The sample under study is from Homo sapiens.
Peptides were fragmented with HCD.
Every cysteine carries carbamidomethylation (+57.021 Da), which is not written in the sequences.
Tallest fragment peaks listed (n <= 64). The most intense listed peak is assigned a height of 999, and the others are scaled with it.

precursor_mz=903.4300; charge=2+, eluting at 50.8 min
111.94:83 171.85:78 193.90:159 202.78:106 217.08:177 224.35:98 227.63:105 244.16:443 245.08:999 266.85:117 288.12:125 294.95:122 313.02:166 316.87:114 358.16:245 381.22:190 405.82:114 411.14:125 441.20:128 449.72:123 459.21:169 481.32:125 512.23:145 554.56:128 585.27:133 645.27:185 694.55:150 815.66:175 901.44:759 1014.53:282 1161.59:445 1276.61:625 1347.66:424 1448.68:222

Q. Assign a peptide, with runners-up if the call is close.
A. DELTADFLYEEVHPK
Probability correct: 0.99

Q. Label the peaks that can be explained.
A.
  217.08 a2
  244.16 y2
  245.08 b2
  288.12 internal-TAD
  358.16 b3
  381.22 y3
  441.20 b4-H2O
  459.21 b4
  512.23 b5-H2O
  645.27 b6
  901.44 y7
  1014.53 y8
  1161.59 y9
  1276.61 y10
  1347.66 y11
  1448.68 y12

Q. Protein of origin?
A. Twinfilin-1 (TWF1, Q12792), residues 301 to 315.

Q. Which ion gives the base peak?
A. That peak, m/z 245.08, is b2: the first 2 residues (DE), charge 1+.